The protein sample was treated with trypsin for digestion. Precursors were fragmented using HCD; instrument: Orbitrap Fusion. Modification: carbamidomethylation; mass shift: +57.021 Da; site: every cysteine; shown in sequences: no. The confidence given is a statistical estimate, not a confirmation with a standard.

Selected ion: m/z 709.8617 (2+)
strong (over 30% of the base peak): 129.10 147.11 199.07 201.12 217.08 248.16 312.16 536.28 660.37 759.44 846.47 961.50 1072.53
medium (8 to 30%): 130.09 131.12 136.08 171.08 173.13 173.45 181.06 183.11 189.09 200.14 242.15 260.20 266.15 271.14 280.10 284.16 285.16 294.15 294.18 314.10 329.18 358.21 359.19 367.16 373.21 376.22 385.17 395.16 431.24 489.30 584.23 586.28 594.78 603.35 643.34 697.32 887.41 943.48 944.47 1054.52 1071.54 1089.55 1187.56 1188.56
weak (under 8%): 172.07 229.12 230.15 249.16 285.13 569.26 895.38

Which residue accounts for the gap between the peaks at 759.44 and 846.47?
The two peaks differ by 87.03; this matches serine (S), residue mass 87.03.

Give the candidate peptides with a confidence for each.
ESIQN(+0.98)SVGNLQTK (99%)

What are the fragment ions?
  147.11 y1
  248.16 y2
  376.22 y3
  489.30 y4
  603.35 y5
  660.37 y6
  759.44 y7
  846.47 y8
  961.50 y9
  1089.55 y10
  217.08 b2
  129.10 y1-H2O
  130.09 y1-NH3
  230.15 y2-H2O
  358.21 y3-H2O
  359.19 y3-NH3
  643.34 y6-NH3
  943.48 y9-H2O
  944.47 y9-NH3
  1071.54 y10-H2O
  1072.53 y10-NH3
  536.28 y10-H2O(2+)
  199.07 b2-H2O
  312.16 b3-H2O
  189.09 a2
  172.07 internal GN
  173.13 internal SI-CO
  183.11 internal SI-H2O
  201.12 internal SI
  242.15 internal IQ
  271.14 internal VGN
  285.16 internal GNL
  329.18 internal SIQ

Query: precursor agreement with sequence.
With a calculated m/z of 709.8597, the error comes to +2.8 ppm.

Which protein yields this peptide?
Autotransporter beta-domain protein (HMPREF0397_0697, D5RBW2), residues 53 to 65.

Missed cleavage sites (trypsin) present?
None were missed.